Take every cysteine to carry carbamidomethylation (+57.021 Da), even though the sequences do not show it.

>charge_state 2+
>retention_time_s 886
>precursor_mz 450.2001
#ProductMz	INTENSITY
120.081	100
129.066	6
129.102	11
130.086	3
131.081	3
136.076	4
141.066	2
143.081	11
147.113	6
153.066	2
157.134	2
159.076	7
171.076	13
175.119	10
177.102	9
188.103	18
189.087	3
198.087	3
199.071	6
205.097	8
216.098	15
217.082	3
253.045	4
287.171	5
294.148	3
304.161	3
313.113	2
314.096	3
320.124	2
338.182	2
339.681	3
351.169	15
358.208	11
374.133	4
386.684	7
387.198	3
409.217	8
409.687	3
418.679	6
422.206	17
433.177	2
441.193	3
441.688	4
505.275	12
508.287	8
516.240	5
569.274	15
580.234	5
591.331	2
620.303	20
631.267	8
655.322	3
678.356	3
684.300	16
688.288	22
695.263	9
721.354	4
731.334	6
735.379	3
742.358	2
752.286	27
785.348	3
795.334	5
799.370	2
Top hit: NTDFAGM[Oxidation]K (prob. 0.99)
Molecular formula: C37H58N10O14S; Calculated monoisotopic mass: 898.3855 Da; Precursor error: +0.2 ppm; Explained intensity: 57%; Cleavages seen: 7 of 7; Precursor neutral mass: 898.386 Da
Fragment ions:
Imm-F	120.081
int. AG	129.066
y1-H2O	129.102
y1-NH3	130.086
y1	147.113
a2	188.103
int. TD-CO	189.087
b2-H2O	198.087
b2-NH3	199.071
b2	216.098
int. TD	217.082
y3-CH4SO	287.171
y2	294.148
b3-H2O	313.113
b3-NH3	314.096
y3	351.169
y4-CH4SO	358.208
y4	422.206
precursor-H2O^2+	441.193
precursor-NH3^2+	441.688
y5-CH4SO	505.275
y5	569.274
y6-CH4SO	620.303
y6	684.300
y7-CH4SO	721.354
y7	785.348
Probable co-eluting peptide: FGDEM[Oxidation]ER, charge 2, m/z 450.18; its peaks: y1 175.119, b2 205.097, y2 304.161, b3 320.124, y4 580.234, y5 695.263, y6 752.286

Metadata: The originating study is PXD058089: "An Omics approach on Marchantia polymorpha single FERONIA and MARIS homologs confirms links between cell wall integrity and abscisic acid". Species sampled: Marchantia polymorpha. Recorded for this sample: run type: fraction series; material: thallus with rhizoids; pooled conditions: Tak-1, Tak-2, Mpfer-1, Mpmri-1; extract: strong cation exchange fractionation; fraction: SCX fraction 5. The protease here was trypsin. Peptides were fragmented with HCD and the spectra were recorded on Q Exactive Plus.